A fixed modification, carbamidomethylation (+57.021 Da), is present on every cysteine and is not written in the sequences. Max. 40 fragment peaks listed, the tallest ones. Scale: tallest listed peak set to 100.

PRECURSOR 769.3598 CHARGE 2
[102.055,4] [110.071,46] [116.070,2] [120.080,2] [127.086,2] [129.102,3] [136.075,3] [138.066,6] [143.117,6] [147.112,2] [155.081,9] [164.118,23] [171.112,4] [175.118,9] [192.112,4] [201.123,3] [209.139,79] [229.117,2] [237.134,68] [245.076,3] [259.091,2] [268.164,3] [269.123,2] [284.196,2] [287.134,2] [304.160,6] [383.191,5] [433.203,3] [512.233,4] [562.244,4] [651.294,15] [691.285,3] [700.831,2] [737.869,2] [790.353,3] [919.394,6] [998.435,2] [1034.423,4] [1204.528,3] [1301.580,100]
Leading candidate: HVPGIDEVEEEER
Reliability: 99%
Precursor error: -0.4 ppm
Share of listed intensity explained: 88%
Backbone bonds with an ion: 11 of 12
Cleavage: one end was not made by the enzyme
Order taken from the database: G4-I5
Matched peaks:
- 102.055: immonium E
- 110.071: immonium H
- 127.086: int. PG-CO
- 143.117: int. GI-CO
- 155.081: int. PG
- 171.112: int. GI
- 175.118: y(1)
- 201.123: int. ID-CO
- 209.139: a(2)
- 229.117: int. ID
- 237.134: b(2)
- 245.076: int. DE
- 259.091: int. EE
- 268.164: int. PGI
- 287.134: y(2)-NH3
- 304.160: y(2)
- 383.191: int. PGID
- 433.203: y(3)
- 512.233: int. PGIDE
- 562.244: y(4)
- 651.294: y(11)(2+)
- 691.285: y(5)
- 700.831: y(12)(2+)
- 790.353: y(6)
- 919.394: y(7)
- 1034.423: y(8)
- 1204.528: y(10)
- 1301.580: y(11)

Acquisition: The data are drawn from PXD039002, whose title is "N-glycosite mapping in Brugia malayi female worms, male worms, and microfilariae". Material from Brugia malayi was analysed. Conditions of this sample: material: whole worms; time: adult male; treatment: PNGase F deglycosylation in 18O water; extract: total tryptic peptides (no enrichment). The peptides result from digestion with trypsin. Spectra were acquired on Q Exactive.